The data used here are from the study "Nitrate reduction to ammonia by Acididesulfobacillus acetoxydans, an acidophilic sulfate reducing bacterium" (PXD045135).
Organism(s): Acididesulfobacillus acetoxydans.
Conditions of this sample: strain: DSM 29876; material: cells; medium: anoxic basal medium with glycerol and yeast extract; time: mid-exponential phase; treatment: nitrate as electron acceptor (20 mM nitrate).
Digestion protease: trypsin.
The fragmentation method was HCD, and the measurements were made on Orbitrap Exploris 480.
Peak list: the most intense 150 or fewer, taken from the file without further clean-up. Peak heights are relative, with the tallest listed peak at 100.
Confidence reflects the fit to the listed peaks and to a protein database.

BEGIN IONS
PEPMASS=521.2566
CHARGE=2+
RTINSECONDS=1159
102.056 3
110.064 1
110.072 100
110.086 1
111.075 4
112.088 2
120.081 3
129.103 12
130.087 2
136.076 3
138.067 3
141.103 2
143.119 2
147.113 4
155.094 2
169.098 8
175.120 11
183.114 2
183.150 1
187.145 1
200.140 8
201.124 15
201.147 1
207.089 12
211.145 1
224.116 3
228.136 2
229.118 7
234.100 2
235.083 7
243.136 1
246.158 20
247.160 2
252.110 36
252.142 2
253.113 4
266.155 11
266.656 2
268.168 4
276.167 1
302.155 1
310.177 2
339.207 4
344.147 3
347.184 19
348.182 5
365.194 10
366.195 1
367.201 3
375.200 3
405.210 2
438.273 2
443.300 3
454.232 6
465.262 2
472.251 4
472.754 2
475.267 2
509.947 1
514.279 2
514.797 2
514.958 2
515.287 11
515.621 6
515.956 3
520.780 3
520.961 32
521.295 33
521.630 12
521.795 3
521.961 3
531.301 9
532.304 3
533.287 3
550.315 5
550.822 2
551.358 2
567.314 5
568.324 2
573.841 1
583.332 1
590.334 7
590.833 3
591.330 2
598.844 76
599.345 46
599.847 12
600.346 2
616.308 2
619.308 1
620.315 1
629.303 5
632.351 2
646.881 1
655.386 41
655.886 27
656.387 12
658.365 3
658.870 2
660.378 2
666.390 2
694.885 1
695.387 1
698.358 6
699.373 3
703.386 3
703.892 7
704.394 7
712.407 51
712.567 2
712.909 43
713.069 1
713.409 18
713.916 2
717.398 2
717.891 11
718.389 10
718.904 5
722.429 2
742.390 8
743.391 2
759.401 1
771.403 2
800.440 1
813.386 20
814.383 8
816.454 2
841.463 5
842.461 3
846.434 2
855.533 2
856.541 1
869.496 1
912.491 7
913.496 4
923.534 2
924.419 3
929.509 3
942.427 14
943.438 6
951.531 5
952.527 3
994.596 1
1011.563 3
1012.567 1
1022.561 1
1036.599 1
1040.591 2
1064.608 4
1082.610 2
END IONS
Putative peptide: VEDMLSGYK (0.90)
Modifications: none | Molecular formula: C45H72N10O16S | Monoisotopic mass: 1040.4848 Da | Mass error: +13.2 ppm | Matched intensity: 11% | Bond coverage: 8 of 8 | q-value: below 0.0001 | Order not fixed by the main ion series: none
Ions assigned:
  102.056 imm(E)
  129.103 y1-18
  130.087 y1-17
  136.076 imm(Y)
  147.113 y1
  201.124 a2
  229.118 b2
  310.177 y2
  344.147 b3
  367.201 y3
  454.232 y4
  567.314 y5
  698.358 y6
  813.386 y7
  814.383 y7 13C
  924.419 y8-18
  942.427 y8
  943.438 y8 13C
Probably co-isolated: HNLPAVAVLDREAR, charge 3, m/z 520.96; its peaks: y1 175.120, y2 246.158, b2 252.110, b3 365.194, y3 375.200, y4 531.301, b5 533.287, b6 632.351